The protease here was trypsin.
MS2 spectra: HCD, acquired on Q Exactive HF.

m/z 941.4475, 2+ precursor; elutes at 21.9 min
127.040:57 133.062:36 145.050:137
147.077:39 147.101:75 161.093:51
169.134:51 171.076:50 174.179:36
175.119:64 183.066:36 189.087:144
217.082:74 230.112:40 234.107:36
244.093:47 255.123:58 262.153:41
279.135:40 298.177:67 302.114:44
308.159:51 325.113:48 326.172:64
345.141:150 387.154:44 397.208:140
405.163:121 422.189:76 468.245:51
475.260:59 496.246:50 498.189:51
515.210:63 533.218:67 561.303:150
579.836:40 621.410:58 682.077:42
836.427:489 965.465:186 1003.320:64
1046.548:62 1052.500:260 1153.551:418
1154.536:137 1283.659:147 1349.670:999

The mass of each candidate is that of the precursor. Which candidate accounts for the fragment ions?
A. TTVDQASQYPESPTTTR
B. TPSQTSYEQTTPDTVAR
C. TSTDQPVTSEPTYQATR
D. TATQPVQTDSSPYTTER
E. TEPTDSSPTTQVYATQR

C, which is TSTDQPVTSEPTYQATR.

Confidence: very strong
What each peak is: 175.12 y1 | 475.26 y4 | 836.43 y7 | 965.47 y8 | 1052.50 y9 | 1153.55 y10 | 1349.67 y12 | 189.09 b2 | 405.16 b4 | 533.22 b5 | 171.08 b2-18 | 387.15 b4-18 | 515.21 b5-18 | 161.09 a2 | 217.08 int. TD | 244.09 int. DQ | 298.18 int. PVT | 345.14 int. TDQ